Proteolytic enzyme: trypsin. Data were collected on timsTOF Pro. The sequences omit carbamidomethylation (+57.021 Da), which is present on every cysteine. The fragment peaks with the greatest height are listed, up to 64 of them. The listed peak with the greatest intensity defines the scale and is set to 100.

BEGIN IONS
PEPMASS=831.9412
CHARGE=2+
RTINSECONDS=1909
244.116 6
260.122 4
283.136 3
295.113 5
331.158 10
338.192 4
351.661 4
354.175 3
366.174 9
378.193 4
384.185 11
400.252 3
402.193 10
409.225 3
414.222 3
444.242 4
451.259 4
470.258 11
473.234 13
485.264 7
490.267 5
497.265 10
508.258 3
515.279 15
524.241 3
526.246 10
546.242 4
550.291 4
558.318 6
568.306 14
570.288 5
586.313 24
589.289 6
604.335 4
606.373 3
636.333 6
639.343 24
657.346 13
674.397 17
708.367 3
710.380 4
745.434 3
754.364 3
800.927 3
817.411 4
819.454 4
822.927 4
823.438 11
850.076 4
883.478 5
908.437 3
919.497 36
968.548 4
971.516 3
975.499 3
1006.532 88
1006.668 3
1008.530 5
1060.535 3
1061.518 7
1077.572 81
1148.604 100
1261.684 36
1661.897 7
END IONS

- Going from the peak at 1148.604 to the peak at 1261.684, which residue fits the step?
  Here the gap is 113.080, a match for leucine or isoleucine (L/I) with its residue mass of 113.084.

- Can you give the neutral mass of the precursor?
  The value is 1661.868 Da, the product of (m/z − 1.00728) and 2.

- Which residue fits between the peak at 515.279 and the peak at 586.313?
  The gap is 71.034, which matches alanine (A), residue mass 71.037.

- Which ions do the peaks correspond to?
  y6 = 674.397, y7 = 745.434, y9 = 919.497, y10 = 1006.532, y11 = 1077.572, y12 = 1148.604, y13 = 1261.684, y15 2+ = 710.380, b4 = 331.158, b5 = 402.193, b6 = 515.279, b7 = 586.313, b8 = 657.346, b13 = 1060.535, b5-H2O = 384.185, b6-H2O = 497.265, b7-H2O = 568.306, b8-H2O = 639.343, a7 = 558.318, precursor-H2O 2+ = 822.927, precursor-NH3 2+ = 823.438, int(TAS) = 260.122

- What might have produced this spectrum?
  1) ATASAIAASSSAALLMAR - very strong, 99%

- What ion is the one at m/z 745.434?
  At m/z 745.434 the ion is y7, which denotes the last 7 residues (AALLMAR), charge 1+.